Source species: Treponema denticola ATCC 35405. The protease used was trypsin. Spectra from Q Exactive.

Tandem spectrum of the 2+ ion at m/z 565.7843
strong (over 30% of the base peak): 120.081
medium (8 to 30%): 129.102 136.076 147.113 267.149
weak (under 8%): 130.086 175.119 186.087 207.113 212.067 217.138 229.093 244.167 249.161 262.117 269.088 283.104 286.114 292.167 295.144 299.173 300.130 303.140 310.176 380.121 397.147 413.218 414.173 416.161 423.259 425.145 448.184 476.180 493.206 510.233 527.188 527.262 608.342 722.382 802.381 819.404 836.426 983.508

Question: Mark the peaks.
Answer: 147.113 is y1, 310.176 is y2, 423.259 is y3, 608.342 is y5, 722.382 is y6, 836.426 is y7, 295.144 is b2, 129.102 is y1-18, 130.086 is y1-17, 292.167 is y2-18, 819.404 is y7-17, 267.149 is a2, 186.087 is internal-GQ, 229.093 is internal-NN, 262.117 is internal-FN, 286.114 is internal-NNG, 299.173 is internal-GQL, 300.130 is internal-NGQ, 414.173 is internal-NNGQ, 120.081 is imm(F), 136.076 is imm(Y)

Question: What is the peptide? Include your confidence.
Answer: FFNNGQLYK (0.99)

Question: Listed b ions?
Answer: b2.

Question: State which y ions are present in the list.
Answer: y1, y2, y3, y5, y6 and y7.